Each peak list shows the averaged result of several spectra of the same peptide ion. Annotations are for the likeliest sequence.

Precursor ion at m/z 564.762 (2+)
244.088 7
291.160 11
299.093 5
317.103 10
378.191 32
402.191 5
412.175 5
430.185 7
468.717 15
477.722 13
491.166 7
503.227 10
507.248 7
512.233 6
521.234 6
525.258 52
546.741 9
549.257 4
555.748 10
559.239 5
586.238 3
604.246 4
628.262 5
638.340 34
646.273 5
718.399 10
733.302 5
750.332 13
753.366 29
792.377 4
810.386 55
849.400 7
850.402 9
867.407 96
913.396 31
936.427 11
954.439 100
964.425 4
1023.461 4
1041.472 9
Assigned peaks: y3 (291.16) | y4 (378.19) | y5 (525.26) | y6 (638.34) | y7 (753.37) | y8 (810.39) | y9 (867.41) | y10 (954.44) | y10++ (477.72) | y11 (1041.47) | y11++ (521.23) | b6 (491.17) | b7 (604.25) | y5-H2O (507.25) | y8-H2O (792.38) | y9-H2O (849.40) | y10-H2O (936.43) | y10-H2O++ (468.72) | y11-H2O (1023.46) | y11-H2O++ (512.23) | b3-H2O (244.09) | b7-H2O (586.24) | b8-H2O (733.30) | precursor-H2O++ (555.75) | internal SGGD (317.10)
Best hit: SSSGGDLFSSGK
Conf.: 99%
Other possibilities: -
Mods: none | Formula: C46H73N13O20 | Calculated mass: 1127.5095 Da | Matched intensity: 81% | Order taken from the database: S10-K12

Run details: The sample is from Zea mays. Fragmentation mode: CID.